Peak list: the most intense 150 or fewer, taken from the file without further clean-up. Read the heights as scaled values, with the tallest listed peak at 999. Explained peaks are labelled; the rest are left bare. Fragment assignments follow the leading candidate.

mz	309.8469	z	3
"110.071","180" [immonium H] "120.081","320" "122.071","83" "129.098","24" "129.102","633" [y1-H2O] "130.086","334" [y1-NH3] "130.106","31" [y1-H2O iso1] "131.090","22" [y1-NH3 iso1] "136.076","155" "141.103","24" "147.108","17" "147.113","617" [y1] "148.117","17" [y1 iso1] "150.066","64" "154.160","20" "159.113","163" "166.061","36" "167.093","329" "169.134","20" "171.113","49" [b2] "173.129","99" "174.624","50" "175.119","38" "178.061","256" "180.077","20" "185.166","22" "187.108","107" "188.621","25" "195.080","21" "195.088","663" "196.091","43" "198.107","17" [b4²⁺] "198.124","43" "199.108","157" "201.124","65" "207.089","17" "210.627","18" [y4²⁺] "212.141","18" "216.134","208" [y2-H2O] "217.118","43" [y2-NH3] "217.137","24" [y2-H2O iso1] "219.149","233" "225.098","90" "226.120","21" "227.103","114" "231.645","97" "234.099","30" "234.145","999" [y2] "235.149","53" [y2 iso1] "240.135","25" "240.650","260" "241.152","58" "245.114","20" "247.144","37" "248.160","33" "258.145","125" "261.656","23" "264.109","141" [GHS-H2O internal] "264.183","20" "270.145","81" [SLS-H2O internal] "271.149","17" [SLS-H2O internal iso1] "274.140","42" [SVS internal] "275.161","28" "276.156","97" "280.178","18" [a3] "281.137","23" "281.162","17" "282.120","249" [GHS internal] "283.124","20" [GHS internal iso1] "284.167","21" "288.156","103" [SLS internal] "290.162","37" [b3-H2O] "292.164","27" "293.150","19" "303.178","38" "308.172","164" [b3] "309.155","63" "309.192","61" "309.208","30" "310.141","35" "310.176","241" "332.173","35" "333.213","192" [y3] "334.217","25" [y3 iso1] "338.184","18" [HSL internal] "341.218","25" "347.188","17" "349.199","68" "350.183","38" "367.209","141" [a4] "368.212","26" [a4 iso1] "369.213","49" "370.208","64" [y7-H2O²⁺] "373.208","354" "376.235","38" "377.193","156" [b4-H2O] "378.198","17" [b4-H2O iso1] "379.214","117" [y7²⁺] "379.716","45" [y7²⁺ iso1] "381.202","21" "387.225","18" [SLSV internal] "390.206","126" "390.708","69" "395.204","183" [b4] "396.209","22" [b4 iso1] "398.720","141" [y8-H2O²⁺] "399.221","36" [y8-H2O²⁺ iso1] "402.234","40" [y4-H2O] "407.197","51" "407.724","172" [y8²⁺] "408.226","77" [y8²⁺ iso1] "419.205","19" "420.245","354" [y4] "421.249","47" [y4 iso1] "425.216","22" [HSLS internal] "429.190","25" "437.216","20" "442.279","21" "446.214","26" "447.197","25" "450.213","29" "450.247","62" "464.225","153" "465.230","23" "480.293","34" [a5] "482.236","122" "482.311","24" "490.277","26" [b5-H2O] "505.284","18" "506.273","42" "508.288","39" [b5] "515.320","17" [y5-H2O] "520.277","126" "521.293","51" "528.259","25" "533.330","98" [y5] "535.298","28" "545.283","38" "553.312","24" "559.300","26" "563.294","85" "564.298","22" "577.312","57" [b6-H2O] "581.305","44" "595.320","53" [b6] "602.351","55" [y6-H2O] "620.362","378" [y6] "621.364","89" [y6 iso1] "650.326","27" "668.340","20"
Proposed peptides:
#1 LGHSLSVSK (99%)
Modifications: none; Formula: C40H70N12O13; Theoretical neutral mass: 926.5185 Da; Matched intensity: 50%; Bond coverage: 8 of 8; From protein: Junctional cadherin 5-associated protein (JCAD, Q9P266); Position in protein: 1314-1322; Taxon: Homo sapiens; Observed mass: 926.519 Da; Stretches of unproven order: none

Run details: The biological source of the sample is Homo sapiens. Experimental condition: clinical group: histologically normal; time: adult; material: pancreas; extract: basic reversed-phase peptide fractionation; method: basic reversed-phase fractionation, LTQ Orbitrap Elite; fraction: 02. The proteins had been digested by trypsin. Fragmentation | HCD.